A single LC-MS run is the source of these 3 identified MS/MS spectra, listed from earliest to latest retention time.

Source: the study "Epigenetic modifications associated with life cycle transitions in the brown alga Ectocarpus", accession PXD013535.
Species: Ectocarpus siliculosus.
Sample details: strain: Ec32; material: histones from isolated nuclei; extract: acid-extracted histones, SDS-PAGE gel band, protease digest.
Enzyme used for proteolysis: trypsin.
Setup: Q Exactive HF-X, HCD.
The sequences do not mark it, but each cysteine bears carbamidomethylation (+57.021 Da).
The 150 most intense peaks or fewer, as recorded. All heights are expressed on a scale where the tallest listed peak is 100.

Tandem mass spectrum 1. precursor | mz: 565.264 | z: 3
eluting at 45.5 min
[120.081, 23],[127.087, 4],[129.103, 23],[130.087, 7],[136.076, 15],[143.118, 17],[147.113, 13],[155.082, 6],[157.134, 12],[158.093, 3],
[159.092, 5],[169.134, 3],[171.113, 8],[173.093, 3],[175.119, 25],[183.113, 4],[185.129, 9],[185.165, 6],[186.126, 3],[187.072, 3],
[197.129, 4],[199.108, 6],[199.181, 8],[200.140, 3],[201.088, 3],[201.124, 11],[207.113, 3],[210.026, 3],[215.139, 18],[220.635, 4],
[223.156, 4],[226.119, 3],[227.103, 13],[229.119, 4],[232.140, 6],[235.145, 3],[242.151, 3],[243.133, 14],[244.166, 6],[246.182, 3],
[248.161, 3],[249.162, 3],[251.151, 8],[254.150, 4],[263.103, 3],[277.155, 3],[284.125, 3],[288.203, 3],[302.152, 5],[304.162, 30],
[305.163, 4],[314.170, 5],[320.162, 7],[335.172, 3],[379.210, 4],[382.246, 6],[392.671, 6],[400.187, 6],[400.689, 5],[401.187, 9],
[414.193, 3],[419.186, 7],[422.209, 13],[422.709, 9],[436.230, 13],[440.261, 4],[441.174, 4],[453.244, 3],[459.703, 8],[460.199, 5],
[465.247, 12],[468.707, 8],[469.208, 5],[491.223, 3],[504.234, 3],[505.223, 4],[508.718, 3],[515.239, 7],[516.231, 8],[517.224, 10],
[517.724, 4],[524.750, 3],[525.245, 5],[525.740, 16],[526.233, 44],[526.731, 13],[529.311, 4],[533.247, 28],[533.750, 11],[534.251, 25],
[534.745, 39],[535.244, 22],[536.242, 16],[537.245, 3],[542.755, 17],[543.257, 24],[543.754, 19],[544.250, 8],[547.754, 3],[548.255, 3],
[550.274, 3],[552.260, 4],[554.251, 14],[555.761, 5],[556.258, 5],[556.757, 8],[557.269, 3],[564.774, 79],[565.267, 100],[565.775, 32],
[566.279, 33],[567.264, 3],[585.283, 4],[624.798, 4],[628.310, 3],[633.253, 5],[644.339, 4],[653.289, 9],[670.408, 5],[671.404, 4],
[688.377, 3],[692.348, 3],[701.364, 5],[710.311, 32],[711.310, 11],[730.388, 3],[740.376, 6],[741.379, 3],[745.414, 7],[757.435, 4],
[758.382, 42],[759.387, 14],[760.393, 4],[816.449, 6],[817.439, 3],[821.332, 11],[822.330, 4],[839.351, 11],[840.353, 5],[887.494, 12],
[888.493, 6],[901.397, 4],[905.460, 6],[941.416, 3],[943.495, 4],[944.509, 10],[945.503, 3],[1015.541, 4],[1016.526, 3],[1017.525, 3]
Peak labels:
175.12 → y1 +R
304.16 → y2 +E
419.19 → y3 +D
653.29 → y5 +SF
710.31 → y6 +G
839.35 → y7 +E
468.71 → y8^2 +P
186.13 → b2 +KG
382.25 → b4 +PV
529.31 → b5 +F
644.34 → b6 +D
701.36 → b7 +G
758.38 → b8 +G
158.09 → y1-NH3
821.33 → y7-H2O
459.70 → y8-H2O^2
460.20 → y8-NH3^2
183.11 → b4-NH3^2
740.38 → b8-H2O
555.76 → b12-H2O^2
556.26 → b12-NH3^2
730.39 → a8
565.27 → precursor^3
254.15 → internal-GPV
284.13 → internal-GPE
633.25 → internal-PEGSFD
120.08 → F immonium
305.16 → y2 iso1
469.21 → y8^2 iso1
711.31 → y6 iso1
741.38 → b8-H2O iso1
759.39 → b8 iso1
760.39 → b8 iso2
822.33 → y7-H2O iso1
840.35 → y7 iso1
Hits:
- KGPVFDGGPEGSFDER (prob. 99%)

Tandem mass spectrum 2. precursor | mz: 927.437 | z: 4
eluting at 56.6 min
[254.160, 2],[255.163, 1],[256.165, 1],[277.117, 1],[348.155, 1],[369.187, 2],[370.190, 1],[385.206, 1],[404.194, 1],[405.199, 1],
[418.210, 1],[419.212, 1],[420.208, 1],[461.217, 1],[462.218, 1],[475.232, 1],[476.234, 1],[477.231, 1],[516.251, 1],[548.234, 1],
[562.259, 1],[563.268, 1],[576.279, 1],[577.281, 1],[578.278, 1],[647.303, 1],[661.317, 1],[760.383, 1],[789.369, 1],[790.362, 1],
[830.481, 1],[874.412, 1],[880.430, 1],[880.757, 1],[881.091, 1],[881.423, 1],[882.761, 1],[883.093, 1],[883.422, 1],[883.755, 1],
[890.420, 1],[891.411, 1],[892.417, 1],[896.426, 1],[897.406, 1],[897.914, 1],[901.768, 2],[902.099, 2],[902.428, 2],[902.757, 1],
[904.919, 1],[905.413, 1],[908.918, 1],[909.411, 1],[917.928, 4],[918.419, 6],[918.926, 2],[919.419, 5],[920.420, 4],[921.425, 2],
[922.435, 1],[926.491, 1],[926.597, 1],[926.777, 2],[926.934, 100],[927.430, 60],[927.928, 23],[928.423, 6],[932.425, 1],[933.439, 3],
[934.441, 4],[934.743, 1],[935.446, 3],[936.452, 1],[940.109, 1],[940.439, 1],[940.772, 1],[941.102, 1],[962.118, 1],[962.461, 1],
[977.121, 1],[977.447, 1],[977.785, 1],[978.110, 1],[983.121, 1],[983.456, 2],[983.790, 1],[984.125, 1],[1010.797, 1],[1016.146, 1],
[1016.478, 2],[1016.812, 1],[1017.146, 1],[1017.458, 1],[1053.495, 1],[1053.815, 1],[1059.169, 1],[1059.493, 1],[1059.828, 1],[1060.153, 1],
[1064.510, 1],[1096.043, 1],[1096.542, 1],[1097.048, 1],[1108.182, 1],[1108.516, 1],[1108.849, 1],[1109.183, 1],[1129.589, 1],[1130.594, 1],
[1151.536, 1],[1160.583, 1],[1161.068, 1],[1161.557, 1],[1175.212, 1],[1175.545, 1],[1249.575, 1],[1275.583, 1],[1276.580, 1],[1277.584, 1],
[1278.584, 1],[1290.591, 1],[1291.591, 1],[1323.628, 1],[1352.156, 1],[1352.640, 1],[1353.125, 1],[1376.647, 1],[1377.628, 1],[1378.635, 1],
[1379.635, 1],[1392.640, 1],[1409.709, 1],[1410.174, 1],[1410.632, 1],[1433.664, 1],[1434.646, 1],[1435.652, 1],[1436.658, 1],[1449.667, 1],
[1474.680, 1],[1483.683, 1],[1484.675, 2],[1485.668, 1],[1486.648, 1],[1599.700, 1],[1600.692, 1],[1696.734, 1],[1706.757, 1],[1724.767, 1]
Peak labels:
830.48 → y7
1129.59 → y10 +PSD
1096.04 → y19^2
1160.58 → y20^2 +E
1323.63 → y23^2 +PND
882.76 → y23^3
1352.16 → y24^2 +G
901.77 → y24^3
940.11 → y25^3 +D
983.12 → y26^3 +E
1016.15 → y27^3 +V
1059.17 → y28^3 +E
1108.18 → y29^3 +F
256.17 → b3 +IAA
385.21 → b4 +E
661.32 → b6 +FE
760.38 → b7 +V
927.43 → precursor^4
883.09 → y23^3 iso1
883.42 → y23^3 iso2
883.76 → y23^3 iso3
902.10 → y24^3 iso1
902.43 → y24^3 iso2
902.76 → y24^3 iso3
940.44 → y25^3 iso1
940.77 → y25^3 iso2
941.10 → y25^3 iso3
983.46 → y26^3 iso1
983.79 → y26^3 iso2
984.13 → y26^3 iso3
1016.48 → y27^3 iso1
1016.81 → y27^3 iso2
1017.15 → y27^3 iso3
1096.54 → y19^2 iso1
1097.05 → y19^2 iso2
1108.52 → y29^3 iso1
1108.85 → y29^3 iso2
1109.18 → y29^3 iso3
1130.59 → y10 iso1
Hits:
- IAAEFEVEDGPNDEGEM[+15.9949]FERPAKPSDRIPGPYK (prob. 90%)

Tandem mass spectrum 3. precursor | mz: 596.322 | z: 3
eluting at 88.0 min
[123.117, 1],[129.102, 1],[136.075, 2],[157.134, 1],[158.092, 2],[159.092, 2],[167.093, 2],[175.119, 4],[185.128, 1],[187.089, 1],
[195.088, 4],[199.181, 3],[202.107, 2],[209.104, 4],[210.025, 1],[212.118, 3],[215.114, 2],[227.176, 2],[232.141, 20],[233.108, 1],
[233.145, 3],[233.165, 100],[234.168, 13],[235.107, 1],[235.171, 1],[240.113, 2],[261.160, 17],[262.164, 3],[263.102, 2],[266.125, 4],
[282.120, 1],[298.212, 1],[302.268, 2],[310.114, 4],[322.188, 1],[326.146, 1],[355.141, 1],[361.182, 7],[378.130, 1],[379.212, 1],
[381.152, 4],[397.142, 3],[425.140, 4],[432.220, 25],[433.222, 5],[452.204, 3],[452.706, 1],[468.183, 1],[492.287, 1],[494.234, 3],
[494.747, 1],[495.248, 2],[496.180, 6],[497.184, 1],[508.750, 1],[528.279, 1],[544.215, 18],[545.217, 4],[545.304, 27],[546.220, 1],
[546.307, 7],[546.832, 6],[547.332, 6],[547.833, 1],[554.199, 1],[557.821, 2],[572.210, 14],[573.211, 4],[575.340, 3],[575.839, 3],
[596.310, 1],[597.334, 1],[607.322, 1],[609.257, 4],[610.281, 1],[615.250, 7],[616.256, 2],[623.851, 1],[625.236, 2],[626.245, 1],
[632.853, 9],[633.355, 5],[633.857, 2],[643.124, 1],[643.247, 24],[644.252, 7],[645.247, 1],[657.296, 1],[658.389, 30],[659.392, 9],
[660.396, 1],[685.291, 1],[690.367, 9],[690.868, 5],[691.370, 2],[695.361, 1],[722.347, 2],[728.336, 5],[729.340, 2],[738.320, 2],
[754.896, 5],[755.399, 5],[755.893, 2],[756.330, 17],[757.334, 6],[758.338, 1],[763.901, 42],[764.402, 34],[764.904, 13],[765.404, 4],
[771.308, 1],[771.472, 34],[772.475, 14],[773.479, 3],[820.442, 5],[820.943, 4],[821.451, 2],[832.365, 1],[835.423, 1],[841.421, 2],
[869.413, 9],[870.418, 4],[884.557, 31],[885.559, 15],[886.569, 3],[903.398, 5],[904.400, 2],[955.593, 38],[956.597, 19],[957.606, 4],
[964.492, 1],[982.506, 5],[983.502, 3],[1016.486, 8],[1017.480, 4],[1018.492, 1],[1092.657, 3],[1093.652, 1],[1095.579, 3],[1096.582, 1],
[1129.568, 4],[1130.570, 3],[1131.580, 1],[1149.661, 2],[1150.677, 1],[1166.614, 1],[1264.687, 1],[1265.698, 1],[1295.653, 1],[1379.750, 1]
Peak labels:
175.12 → y1 +R
232.14 → y2 +G
361.18 → y3 +E
432.22 → y4 +A
545.30 → y5 +L
658.39 → y6 +L
771.47 → y7 +I
884.56 → y8 +I
955.59 → y9 +A
1092.66 → y10 +H
546.83 → y10^2
575.34 → y11^2 +G
632.85 → y12^2 +D
690.37 → y13^2 +D
763.90 → y14^2 +F
820.44 → y15^2 +I
261.16 → b2 +FI
832.37 → b7
903.40 → b8 +A
452.20 → b8^2
1016.49 → b9 +I
508.75 → b9^2
1129.57 → b10 +I
158.09 → y1-NH3
215.11 → y2-NH3
528.28 → y5-NH3
623.85 → y12-H2O^2
754.90 → y14-H2O^2
233.17 → a2
157.13 → internal-AI-CO
167.09 → internal-GH-CO
185.13 → internal-AI
195.09 → internal-GH
199.18 → internal-II-CO
209.10 → internal-HA
227.18 → internal-II
235.11 → internal-FD-CO
263.10 → internal-FD
266.13 → internal-GHA
298.21 → internal-AII
310.11 → internal-DGH
322.19 → internal-HAI
378.13 → internal-FDD
381.15 → internal-DGHA
425.14 → internal-DDGH
233.15 → y2 iso1
234.17 → a2 iso1
235.17 → a2 iso2
262.16 → b2 iso1
433.22 → y4 iso1
452.71 → b8^2 iso1
546.31 → y5 iso1
547.33 → y10^2 iso1
547.83 → y10^2 iso2
575.84 → y11^2 iso1
633.36 → y12^2 iso1
633.86 → y12^2 iso2
659.39 → y6 iso1
660.40 → y6 iso2
690.87 → y13^2 iso1
691.37 → y13^2 iso2
755.40 → y14-H2O^2 iso1
764.40 → y14^2 iso1
764.90 → y14^2 iso2
765.40 → y14^2 iso3
772.48 → y7 iso1
773.48 → y7 iso2
820.94 → y15^2 iso1
821.45 → y15^2 iso2
885.56 → y8 iso1
886.57 → y8 iso2
904.40 → b8 iso1
956.60 → y9 iso1
957.61 → y9 iso2
1093.65 → y10 iso1
1130.57 → b10 iso1
1131.58 → b10 iso2
Hits:
- FIFDDGHAIILLAEGR (prob. 99%)